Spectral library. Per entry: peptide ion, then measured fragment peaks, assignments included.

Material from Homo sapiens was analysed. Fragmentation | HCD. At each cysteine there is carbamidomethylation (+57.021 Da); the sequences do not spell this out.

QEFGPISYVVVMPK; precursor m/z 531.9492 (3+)
119.0490	6	?
120.0807	48	imm. F
129.1018	16	y1-H2O+
130.0860	9	y1-NH3+
136.0753	91	imm. Y
147.1123	19	y1+
155.0810	6	int GP
166.0855	3	?
171.1486	13	int VV-CO
173.0917	6	?
183.0770	2	?
183.1482	15	?
191.1178	3	?
199.1431	18	int VV
223.1073	20	int SY-CO
226.1543	12	y2-H2O+
235.1079	8	?
235.1431	11	int YV-CO
240.0970	6	b2-H2O+
240.1688	3	?
244.1647	100	y2+
251.1014	9	int SY
258.1084	7	b2+
263.1022	3	?
263.1388	4	int YV
280.1651	6	int PIS-H2O
298.1779	3	int PIS
298.2110	12	int VVV
330.1426	3	?
337.1837	3	?
350.1698	5	int SYV
362.2071	4	int YVV
371.1802	9	?
375.2044	31	y3+
387.1621	3	b3-H2O+
387.2400	3	?
388.1502	7	b3-NH3+
415.2312	2	int FGPI
429.7125	2	?
444.1876	13	b4-H2O+
445.1737	9	b4-NH3+
449.2400	4	int SYVV
462.1978	24	b4+
474.2721	23	y4+
498.2727	3	?
503.2834	3	?
559.2479	16	b5+
573.3418	59	y5+
575.3380	7	?
578.3248	7	?
589.3132	17	?
624.8320	17	?
655.3177	5	?
672.4131	34	y6+
698.3651	8	?
723.3405	7	?
724.3413	10	?
741.3549	20	b7-H2O+
759.3654	7	b7+
835.4704	10	y7+
904.4107	3	b8-H2O+
922.5140	11	y8+
923.5026	3	?
1093.4529	3	?
How sure: almost certain

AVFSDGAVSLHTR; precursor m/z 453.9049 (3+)
102.0552	8	?
103.0543	3	?
110.0713	18	imm. H
120.0806	100	imm. F
129.1018	11	?
130.0649	5	?
136.0753	28	?
143.1175	88	a2+
147.1122	5	?
148.0602	6	?
148.0751	11	?
157.0602	4	?
162.0909	5	?
171.1122	23	b2+
173.0550	4	int DG
175.1185	15	y1+
199.1796	12	?
203.0651	4	int SD
207.1122	16	int FS-CO
235.1057	10	int FS
244.0921	8	int DGA
246.1555	4	?
251.1492	4	int LH
260.0868	10	int SDG
270.1233	7	?
272.1709	4	?
276.1656	8	y2+
285.1179	4	?
290.1833	5	a3+
298.1188	4	?
309.1552	4	?
313.1137	4	?
331.1248	8	int SDGA
332.1230	3	?
338.7096	7	?
342.6589	14	?
356.7061	5	y6++
385.2537	4	?
393.2223	5	?
396.6735	4	?
413.2235	12	y3+
420.7364	12	y8++
432.1898	8	?
455.5909	4	?
464.2608	9	?
478.2505	5	y9++
479.2584	7	?
482.3072	10	?
512.7634	3	y10-H2O++
517.2514	7	?
521.7682	10	y10++
526.3076	8	y4+
579.3605	17	?
593.3014	11	b12++
595.2983	4	y11++
613.3401	39	y5+
676.4134	6	?
684.3065	8	?
687.3539	8	?
712.4068	24	y6+
783.4445	6	y7+
840.4636	15	y8+
955.4911	12	y9+
1042.5272	7	y10+
How sure: almost certain

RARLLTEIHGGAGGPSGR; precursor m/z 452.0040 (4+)
110.0712	27	imm. H
120.0806	3	?
127.0864	5	?
129.1018	64	?
157.1330	28	?
158.0918	12	y1-NH3+
175.1182	22	y1+
185.1276	21	?
185.1634	3	?
195.0874	6	int HG
197.1279	3	?
199.1801	6	int LL-CO
200.1385	25	?
208.6153	63	y4++
215.1142	3	y2-NH3+
227.1740	7	int LL
231.0963	3	int TE
232.1394	18	y2+
237.1255	3	y5++
251.1492	5	int IH
256.1642	3	?
271.1748	5	?
295.2115	3	?
319.1332	3	?
319.1709	100	y3+
326.1686	5	int LTE-H2O
329.1554	9	?
344.1792	6	int LTE
366.2491	8	?
384.2591	17	?
398.2135	6	y4-H2O+
416.2234	34	y4+
417.7002	7	y10-H2O++
426.7058	27	y10++
439.2520	3	?
457.2644	6	int LLTE
473.2434	8	y5+
479.3326	7	?
481.2387	3	int TEIH
483.2480	6	y11++
497.3448	10	?
517.2859	3	?
530.2646	12	y6+
546.3182	6	?
574.3380	3	b10++
589.2869	5	y13-H2O++
589.7868	6	y13-NH3++
594.3171	3	?
598.2893	10	y13++
598.7996	6	?
601.3107	3	y7+
602.8522	7	b11++
638.3759	3	?
639.3517	3	?
645.8301	7	y14-H2O++
654.8317	14	y14++
658.3246	13	y8+
695.3980	6	?
697.3321	10	y9-H2O+
702.3701	8	y15-H2O++
711.3718	16	y15++
715.3445	57	y9+
790.4100	3	?
852.4009	20	y10+
How sure: highly likely